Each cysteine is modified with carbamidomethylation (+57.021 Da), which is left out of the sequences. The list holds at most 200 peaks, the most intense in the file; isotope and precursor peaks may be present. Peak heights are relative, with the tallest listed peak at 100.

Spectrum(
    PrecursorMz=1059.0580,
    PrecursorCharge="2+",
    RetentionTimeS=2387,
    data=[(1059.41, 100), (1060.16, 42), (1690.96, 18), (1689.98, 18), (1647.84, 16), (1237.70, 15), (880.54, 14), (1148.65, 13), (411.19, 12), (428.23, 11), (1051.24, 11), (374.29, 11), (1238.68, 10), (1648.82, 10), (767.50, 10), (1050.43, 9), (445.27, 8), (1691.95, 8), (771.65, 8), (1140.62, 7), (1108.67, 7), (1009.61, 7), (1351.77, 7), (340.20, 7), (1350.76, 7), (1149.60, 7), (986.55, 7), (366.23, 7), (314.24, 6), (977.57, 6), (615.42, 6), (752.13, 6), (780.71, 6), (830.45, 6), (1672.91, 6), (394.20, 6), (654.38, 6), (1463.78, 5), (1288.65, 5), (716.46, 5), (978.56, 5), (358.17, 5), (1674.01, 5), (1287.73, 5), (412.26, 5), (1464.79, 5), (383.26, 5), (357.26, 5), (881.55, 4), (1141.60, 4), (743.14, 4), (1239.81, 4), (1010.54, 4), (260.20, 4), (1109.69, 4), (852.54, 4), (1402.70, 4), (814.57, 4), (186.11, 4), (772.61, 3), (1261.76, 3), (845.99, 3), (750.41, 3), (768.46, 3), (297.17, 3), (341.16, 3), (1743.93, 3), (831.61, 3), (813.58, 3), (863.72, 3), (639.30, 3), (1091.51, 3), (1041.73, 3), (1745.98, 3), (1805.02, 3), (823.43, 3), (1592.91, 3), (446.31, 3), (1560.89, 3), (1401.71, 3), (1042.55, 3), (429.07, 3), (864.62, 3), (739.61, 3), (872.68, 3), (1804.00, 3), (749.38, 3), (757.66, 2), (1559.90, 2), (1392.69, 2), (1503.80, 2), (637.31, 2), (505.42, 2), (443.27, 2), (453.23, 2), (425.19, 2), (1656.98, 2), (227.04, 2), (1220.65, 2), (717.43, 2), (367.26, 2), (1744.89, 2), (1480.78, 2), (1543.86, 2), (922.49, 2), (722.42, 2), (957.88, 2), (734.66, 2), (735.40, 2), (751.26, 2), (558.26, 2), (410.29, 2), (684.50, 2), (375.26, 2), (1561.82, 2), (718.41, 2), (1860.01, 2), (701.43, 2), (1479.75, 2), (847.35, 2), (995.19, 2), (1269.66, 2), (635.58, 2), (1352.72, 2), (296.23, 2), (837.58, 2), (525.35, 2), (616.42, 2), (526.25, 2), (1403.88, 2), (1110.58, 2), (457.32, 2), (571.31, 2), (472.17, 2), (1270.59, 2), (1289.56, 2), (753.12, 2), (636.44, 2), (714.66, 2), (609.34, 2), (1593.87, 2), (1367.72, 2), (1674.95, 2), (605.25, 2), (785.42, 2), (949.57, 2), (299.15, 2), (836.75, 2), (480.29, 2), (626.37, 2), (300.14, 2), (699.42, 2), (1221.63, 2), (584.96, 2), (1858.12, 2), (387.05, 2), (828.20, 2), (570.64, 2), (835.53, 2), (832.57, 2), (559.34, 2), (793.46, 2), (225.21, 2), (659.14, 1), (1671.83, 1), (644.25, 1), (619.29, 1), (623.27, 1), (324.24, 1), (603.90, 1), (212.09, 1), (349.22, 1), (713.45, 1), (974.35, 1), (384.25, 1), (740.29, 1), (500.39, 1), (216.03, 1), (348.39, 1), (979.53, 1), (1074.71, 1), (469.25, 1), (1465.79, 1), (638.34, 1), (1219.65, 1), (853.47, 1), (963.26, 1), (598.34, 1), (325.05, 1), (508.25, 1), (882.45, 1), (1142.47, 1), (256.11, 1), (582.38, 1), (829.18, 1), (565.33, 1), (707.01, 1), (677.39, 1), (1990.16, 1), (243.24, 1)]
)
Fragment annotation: y2 = 260.20, y3 = 374.29, y4 = 445.27, y6 = 615.42, y7 = 716.46, y8 = 830.45, y9 = 977.57, y10 = 1108.67, y11 = 1237.70, y12 = 1350.76, y13 = 1463.78, y14 = 1592.91, y15 = 1689.98, y16 = 1804.00, y18++ = 995.19, b2 = 186.11, b3 = 314.24, b4 = 428.23, b5 = 525.35, b6 = 654.38, b7 = 767.50, b8 = 880.54, b9 = 1009.61, b10 = 1140.62, b11 = 1287.73, b12 = 1401.71, b13++ = 752.13, b15 = 1672.91, b16 = 1743.93, y2-NH3 = 243.24, y3-NH3 = 357.26, y6-NH3 = 598.34, y7-NH3 = 699.42, y11-H2O = 1219.65, y11-NH3 = 1220.65, b3-H2O = 296.23, b3-NH3 = 297.17, b4-H2O = 410.29, b4-NH3 = 411.19, b5-NH3 = 508.25, b6-NH3 = 637.31, b7-H2O = 749.38, b7-NH3 = 750.41, b11-H2O = 1269.66, a6 = 626.37, a8 = 852.54, parent-H2O++ = 1050.43, y3 13C = 375.26, b4 13C = 429.07, y4 13C = 446.31, y6 13C = 616.42, y7 13C = 717.43, b7-NH3 13C = 751.26, b7 13C = 768.46, y8 13C = 831.61, b8 13C = 881.55, b9 13C = 1010.54, y10 13C = 1109.69, b10 13C = 1141.60, y11-NH3 13C = 1221.63, y11 13C = 1238.68, b11-H2O 13C = 1270.59, y12 13C = 1351.77, y13 13C = 1464.79, y14 13C = 1593.87, b15 13C = 1674.01, y15 13C = 1690.96, b16 13C = 1744.89, y16 13C = 1805.02
Call: KGQNPELIEMFNTGLANLK (prob. 99%)
PTMs: none | Molecular formula: C93H153N25O29S | Bond coverage: 16 of 18 | Observed mass: 2116.101 Da

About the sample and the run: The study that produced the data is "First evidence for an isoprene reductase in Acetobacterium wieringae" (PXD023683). Conditions of this sample: organism: enrichment culture (Acetobacterium wieringae and Comamonas sp.); material: cells; medium: H2/bicarbonate minimal medium; treatment: isoprene; time: 10 days. Digest: trypsin. Instrument: Orbitrap Fusion Lumos (fragmentation by HCD). Fragment tolerance: 0.5 m/z.